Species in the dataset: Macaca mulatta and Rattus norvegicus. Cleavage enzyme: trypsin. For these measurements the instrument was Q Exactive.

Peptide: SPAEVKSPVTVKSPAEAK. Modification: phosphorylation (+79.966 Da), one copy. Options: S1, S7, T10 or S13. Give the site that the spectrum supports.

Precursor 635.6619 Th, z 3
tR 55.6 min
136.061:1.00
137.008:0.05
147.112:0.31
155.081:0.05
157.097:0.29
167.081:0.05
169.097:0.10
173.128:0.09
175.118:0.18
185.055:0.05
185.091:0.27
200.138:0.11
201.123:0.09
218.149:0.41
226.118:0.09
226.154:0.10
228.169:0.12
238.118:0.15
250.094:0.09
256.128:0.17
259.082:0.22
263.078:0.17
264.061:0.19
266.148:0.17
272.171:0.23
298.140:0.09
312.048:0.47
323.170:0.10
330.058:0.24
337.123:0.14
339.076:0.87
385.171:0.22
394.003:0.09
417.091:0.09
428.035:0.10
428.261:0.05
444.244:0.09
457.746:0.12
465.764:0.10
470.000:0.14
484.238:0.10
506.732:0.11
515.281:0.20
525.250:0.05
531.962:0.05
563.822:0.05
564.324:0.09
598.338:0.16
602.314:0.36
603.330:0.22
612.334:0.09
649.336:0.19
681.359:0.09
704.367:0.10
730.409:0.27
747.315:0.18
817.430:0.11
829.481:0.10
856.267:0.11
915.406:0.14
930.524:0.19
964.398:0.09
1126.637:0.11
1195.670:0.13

The position is S7, as in SPAEVKS[Phospho]PVTVKSPAEAK. Judged by y9++ at 465.764, y9 at 930.524 and y11 at 1126.637, the fit is to S7 and not to T10. S7, not S1, is consistent with b2 at 185.091, b3 at 256.128 and b4 at 385.171. Evidence: y6 at 602.314, y7 at 730.409 and y9 at 930.524. Fits S7. Does not fit S13.

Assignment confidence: very strong, 99%
Peaks accounted for: [(147.112, "y1"), (218.149, "y2"), (515.281, "y5"), (602.314, "y6"), (730.409, "y7"), (829.481, "y8"), (930.524, "y9"), (465.764, "y9++"), (1126.637, "y11"), (563.822, "y11++"), (185.091, "b2"), (256.128, "b3"), (385.171, "b4"), (484.238, "b5"), (612.334, "b6"), (200.138, "y2-H2O"), (201.123, "y2-NH3"), (1195.670, "y12-H3PO4"), (598.338, "y12-H3PO4++"), (167.081, "b2-H2O"), (238.118, "b3-H2O"), (681.359, "b7-H3PO4"), (157.097, "a2"), (298.140, "internal PAE")]